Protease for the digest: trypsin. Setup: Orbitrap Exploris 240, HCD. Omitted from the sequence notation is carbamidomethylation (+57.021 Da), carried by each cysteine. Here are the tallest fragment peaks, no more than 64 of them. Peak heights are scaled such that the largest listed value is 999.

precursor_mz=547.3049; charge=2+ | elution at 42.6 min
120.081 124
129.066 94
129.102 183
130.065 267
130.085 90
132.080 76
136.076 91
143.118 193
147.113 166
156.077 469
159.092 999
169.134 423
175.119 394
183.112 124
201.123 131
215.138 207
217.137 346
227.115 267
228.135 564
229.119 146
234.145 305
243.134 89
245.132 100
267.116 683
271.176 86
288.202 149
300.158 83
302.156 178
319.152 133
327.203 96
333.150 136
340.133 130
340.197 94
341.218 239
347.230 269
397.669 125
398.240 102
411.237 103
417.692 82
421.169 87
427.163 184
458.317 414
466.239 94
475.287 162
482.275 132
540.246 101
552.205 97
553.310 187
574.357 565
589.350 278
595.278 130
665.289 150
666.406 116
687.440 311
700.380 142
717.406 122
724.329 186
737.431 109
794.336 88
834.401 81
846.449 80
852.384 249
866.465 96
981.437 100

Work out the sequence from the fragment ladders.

The precursor, m/z 547.3049 with charge state 2+, has neutral mass 1092.595 Da.

y ions read from the C-terminal end; the starting point is water plus a proton (19.018):
y1 156.077: +137.059 = H
y2 227.115: +71.038 = A
y3 340.197: +113.082 = L/I
y4 411.237: +71.040 = A
y5 482.275: +71.038 = A
y6 553.310: +71.035 = A
y7 666.406: +113.096 = L/I
y8 737.431: +71.025 = A
y9 866.465: +129.034 = E
Between the last y ion and the whole peptide (MH+): 227.14 = maybe A + R, or L/I + N, or Q + V; order not shown

b-ion ladder, read starting at the N-terminus, from a single proton (1.007):
b 129.066: +128.059 = maybe Q, or A + G; order not shown
b 228.135: +99.069 = V

Partial sequence: [128.059 Da]VEALAAALAH. Read L as L or I.

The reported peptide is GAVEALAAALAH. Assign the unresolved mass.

GA accounts for the 128.059 gap (calc. 128.059).
The peptide's calculated mass is 1092.593 Da.

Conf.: 0.99
Fragment annotation:
b(2) 129.07
y(1) 156.08
y(2) 227.12
b(3) 228.14
y(3) 340.20
y(4) 411.24
y(5) 482.28
y(6) 553.31
y(7) 666.41
y(8) 737.43
y(9) 866.47